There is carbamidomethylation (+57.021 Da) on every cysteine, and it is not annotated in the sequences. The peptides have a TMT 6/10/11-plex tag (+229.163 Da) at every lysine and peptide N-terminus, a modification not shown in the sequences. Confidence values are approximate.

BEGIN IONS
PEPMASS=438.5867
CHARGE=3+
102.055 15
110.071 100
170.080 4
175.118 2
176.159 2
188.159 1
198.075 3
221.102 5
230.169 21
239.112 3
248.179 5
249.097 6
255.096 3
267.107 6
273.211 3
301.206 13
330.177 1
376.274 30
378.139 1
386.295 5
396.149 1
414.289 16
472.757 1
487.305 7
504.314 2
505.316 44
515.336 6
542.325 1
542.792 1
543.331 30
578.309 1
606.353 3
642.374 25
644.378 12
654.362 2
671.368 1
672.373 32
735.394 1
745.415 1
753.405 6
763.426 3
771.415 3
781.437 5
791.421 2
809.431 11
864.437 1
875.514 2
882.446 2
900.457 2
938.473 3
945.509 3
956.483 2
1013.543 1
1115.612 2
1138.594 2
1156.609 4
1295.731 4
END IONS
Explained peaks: y1 +K at 376.27, y2 +E at 505.32, y3 +H at 642.37, y4 +E at 771.42, y5 +E at 900.46, y6 +I at 1013.54, b1 +A at 301.21, b2 +I at 414.29, b3 +E at 543.33, b4 +E at 672.37, b5 +H at 809.43, b6 +E at 938.47, y2-H2O at 487.31, y4-H2O at 753.41, y5-H2O at 882.45, b4-H2O at 654.36, b5-H2O at 791.42, a1 at 273.21, a2 at 386.30, a3 at 515.34, a4 at 644.38, a5 at 781.44, internal EH-CO at 239.11, internal EH-H2O at 249.10, internal EH at 267.11, internal EEH-H2O at 378.14, internal EEH at 396.15, imm E at 102.06, imm H at 110.07, whole tag at 230.17
Potential peptides:
#1 AIEEHEK [high]
Mass error: -0.8 ppm; Bonds covered: 6 of 6; Protein: Eukaryotic translation initiation factor 3 subunit A (v1g190699, A7SK48); Location: 742-748; Measured neutral mass: 1312.738 Da

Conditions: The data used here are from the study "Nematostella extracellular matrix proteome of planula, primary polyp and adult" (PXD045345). In terms of species, the sample is from Nematostella vectensis. Sample conditions: material: decellularized mesoglea (extracellular matrix). The protease here was trypsin. The spectra were recorded on Q Exactive.